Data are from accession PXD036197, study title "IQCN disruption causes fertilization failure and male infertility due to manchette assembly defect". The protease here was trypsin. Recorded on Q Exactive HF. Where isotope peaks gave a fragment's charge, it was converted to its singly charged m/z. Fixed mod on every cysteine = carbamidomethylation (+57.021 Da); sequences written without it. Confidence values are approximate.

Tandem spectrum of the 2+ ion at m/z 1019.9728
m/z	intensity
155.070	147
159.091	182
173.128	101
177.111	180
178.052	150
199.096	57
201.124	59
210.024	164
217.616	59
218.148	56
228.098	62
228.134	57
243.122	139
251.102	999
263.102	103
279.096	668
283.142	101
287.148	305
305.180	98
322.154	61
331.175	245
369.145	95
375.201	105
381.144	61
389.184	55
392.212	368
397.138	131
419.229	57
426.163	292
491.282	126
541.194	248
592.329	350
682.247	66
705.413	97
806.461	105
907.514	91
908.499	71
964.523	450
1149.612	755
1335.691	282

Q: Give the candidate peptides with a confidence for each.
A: DYFDYWGQGTTITVSSAK, probability 0.99

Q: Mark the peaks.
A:
| m/z | ion |
|---|---|
| 159.091 | imm W |
| 201.124 | y2-NH3 |
| 218.148 | y2 |
| 251.102 | a2 |
| 263.102 | internal-FD |
| 279.096 | b2 |
| 305.180 | y3 |
| 392.212 | y4 |
| 426.163 | b3 |
| 491.282 | y5 |
| 541.194 | b4 |
| 592.329 | y6 |
| 705.413 | y7 |
| 806.461 | y8 |
| 907.514 | y9 |
| 964.523 | y10 |
| 1149.612 | y12 |
| 1335.691 | y13 |